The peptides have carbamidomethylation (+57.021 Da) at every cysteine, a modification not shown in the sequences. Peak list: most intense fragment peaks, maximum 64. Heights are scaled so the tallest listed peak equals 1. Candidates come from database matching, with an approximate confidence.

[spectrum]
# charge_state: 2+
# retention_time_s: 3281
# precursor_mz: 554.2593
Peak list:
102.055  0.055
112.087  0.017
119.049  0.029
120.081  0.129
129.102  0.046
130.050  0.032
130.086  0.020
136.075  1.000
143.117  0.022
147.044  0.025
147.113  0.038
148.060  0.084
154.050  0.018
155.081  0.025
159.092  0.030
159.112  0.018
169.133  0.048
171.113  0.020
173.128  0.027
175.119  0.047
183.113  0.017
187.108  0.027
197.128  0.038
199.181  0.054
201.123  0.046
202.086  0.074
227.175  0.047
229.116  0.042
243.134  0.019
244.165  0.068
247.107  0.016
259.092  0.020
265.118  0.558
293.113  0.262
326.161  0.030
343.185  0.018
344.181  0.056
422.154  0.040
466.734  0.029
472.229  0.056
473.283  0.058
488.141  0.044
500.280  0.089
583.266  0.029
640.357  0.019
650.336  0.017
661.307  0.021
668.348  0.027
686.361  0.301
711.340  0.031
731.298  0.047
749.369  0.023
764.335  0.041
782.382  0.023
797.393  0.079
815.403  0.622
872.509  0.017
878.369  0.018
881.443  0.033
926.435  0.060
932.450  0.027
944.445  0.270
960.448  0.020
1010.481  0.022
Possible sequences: {"YEEWRPVE": "99%"}
Modified residues: none | Elemental formula: C51H70N12O16 | Mass error: +0.7 ppm | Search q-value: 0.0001 | Protein match: NADH dehydrogenase [ubiquinone] 1 alpha subcomplex subunit 12 (AXG93_4094s1000, A0A176VW72) | Protein positions: 149-156 | Organism: Marchantia polymorpha | Measured neutral mass: 1106.504 Da
Assignments: 102.055 -> imm(E); 112.087 -> imm(R-17); 130.050 -> y1-18; 136.075 -> imm(Y); 148.060 -> y1; 159.092 -> imm(W); 169.133 -> PV-28 internal; 197.128 -> PV internal; 229.116 -> y2-18; 259.092 -> EE internal; 265.118 -> a2; 293.113 -> b2; 343.185 -> WR internal; 344.181 -> y3; 422.154 -> b3; 472.229 -> EWR internal; 500.280 -> y4; 668.348 -> y5-18; 686.361 -> y5; 764.335 -> b5; 797.393 -> y6-18; 815.403 -> y6; 926.435 -> y7-18; 944.445 -> y7; 960.448 -> b7

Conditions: Organism: Marchantia polymorpha. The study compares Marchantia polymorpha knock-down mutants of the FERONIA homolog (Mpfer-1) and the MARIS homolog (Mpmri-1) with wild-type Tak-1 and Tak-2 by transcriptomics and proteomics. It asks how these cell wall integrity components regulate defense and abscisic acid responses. Enzyme: trypsin. Tandem mass spectra were obtained on Q Exactive Plus by means of HCD fragmentation.